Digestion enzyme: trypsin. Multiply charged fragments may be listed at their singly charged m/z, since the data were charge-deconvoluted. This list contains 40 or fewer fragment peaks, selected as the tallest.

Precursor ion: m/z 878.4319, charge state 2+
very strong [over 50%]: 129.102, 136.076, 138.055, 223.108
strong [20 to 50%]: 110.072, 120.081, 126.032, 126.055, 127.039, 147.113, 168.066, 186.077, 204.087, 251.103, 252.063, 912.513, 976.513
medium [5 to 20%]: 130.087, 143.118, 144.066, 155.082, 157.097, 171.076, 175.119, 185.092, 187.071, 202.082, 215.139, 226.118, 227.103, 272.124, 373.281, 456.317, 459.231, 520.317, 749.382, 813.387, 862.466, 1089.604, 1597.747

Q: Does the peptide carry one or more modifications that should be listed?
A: Yes. Present: oxidation on M12.

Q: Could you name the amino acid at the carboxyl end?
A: K, that is, lysine.

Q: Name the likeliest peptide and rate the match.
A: SYNSNTLNNDIM[Oxidation]LIK
Confidence: 99%

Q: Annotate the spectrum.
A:
223.108	a2+
136.076	imm. Y
129.102	y1-H2O+
147.113	y1+
251.103	b2+
912.513	y8-CH4SO+
976.513	y8+
862.466	y7+
520.317	y4+
373.281	y3+
130.087	y1-NH3+
456.317	y4-CH4SO+
1089.604	y9+

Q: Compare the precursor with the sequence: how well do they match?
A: That is an error of -0.9 ppm, since the calculated m/z is 878.4327.

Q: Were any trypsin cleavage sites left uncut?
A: Missed sites: 0.

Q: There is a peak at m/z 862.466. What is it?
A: m/z 862.466 corresponds to y7+, i.e. the last 7 residues (NDIMLIK), charge 1+.